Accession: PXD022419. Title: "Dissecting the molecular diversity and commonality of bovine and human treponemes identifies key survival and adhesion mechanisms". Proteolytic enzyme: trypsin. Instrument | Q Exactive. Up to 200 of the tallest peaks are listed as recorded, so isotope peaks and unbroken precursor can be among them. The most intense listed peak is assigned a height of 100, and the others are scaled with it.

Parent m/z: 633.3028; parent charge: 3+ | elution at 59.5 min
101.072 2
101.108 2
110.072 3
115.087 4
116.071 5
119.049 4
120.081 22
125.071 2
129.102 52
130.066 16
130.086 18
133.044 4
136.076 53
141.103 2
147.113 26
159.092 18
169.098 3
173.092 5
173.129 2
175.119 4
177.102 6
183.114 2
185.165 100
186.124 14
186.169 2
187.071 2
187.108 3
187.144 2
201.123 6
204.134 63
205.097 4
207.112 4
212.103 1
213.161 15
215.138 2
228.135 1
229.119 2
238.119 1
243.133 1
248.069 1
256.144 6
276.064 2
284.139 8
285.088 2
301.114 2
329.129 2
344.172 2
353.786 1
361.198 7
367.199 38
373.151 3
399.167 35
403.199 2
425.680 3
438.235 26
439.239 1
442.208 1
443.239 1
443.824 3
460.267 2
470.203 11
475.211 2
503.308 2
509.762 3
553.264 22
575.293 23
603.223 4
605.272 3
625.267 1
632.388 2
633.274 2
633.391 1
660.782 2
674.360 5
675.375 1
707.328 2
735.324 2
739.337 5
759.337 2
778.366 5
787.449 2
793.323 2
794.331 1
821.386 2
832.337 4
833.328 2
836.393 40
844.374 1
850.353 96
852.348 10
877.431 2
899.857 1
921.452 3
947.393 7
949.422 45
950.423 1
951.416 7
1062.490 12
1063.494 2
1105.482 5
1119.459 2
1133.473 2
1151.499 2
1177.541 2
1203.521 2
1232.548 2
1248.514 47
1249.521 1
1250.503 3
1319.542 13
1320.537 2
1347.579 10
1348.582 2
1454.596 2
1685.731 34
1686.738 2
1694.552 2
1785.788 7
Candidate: IVGFRVDC(cam)DPWDAYGK, probability 99%
Theoretical neutral mass: 1896.8829 Da
Precursor error: +1.9 ppm
Matched intensity: 61%
Backbone bonds with an ion: 10 of 15
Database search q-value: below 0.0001
Protein: Flagellar filament outer layer protein FlaA (FUT82_03555, A0A0B7GZY4)
Location: 207-222
Order taken from the database: I1-V2, G3-D7
Assignments: 101.11 K immonium, 120.08 F immonium, 129.10 y(1)-H2O, 130.09 y(1)-NH3, 133.04 C(cam) immonium, 136.08 Y immonium, 147.11 y(1), 159.09 W immonium, 177.10 internal GF-CO, 185.17 a(2), 186.12 y(2)-H2O, 186.17 a(2) isotope, 187.07 internal DA, 187.11 y(2)-NH3, 204.13 y(2), 205.10 internal GF, 213.16 b(2), 248.07 internal DC(cam)-CO, 256.14 internal PW-CO, 276.06 internal DC(cam), 284.14 internal PW, 361.20 internal GFR, 367.20 y(3), 373.15 internal WDA, 399.17 internal DPW, 438.24 y(4), 439.24 y(4) isotope, 460.27 internal VGFR, 470.20 internal PWDA, 553.26 y(5), 739.34 y(6), 787.45 b(7), 836.39 y(7), 951.42 y(8), 1062.49 b(9), 1063.49 b(9) isotope, 1685.73 y(14), 1686.74 y(14) isotope